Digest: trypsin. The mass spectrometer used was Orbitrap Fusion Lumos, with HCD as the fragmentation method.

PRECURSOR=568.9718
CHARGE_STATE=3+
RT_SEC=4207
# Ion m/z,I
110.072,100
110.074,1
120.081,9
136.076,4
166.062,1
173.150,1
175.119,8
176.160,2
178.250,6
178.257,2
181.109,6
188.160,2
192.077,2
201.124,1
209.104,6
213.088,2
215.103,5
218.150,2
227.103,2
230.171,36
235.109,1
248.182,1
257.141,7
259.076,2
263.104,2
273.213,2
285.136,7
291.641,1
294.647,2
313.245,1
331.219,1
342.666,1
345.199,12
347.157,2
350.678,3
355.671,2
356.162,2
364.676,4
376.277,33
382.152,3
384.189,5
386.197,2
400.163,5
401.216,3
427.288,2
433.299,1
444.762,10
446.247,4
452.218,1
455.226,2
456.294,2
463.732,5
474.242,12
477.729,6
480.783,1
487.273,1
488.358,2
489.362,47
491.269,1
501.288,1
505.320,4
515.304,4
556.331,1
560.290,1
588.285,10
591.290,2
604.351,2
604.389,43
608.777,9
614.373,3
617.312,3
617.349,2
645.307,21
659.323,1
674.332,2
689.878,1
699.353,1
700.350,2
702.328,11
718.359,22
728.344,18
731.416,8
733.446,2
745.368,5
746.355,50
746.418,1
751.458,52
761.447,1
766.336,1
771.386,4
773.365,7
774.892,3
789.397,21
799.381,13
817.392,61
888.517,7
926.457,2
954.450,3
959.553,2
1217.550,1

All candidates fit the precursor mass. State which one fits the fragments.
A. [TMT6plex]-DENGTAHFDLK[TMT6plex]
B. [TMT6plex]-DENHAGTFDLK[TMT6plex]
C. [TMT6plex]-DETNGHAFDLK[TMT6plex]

A: [TMT6plex]-DENGTAHFDLK[TMT6plex]. The b and y ion matches total 16 for A, 10 for B and 11 for C.

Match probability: 0.99
Identified fragments:
mz,ion
110.072,imm(H)
120.081,imm(F)
181.109,internal AH-CO
209.104,internal AH
230.171,tag ion
235.109,internal FD-CO
257.141,internal HF-CO
263.104,internal FD
285.136,internal HF
345.199,b1
376.277,y1
400.163,internal HFD
444.762,y5++
446.247,a2
474.242,b2
477.729,b7++
489.362,y2
560.290,a3
588.285,b3
604.389,y3
608.777,b9++
617.312,a4
645.307,b4
718.359,a5
728.344,b5-H2O
733.446,y4-H2O
746.355,b5
751.458,y4
789.397,a6
799.381,b6-H2O
817.392,b6
888.517,y5
926.457,a7
954.450,b7
959.553,y6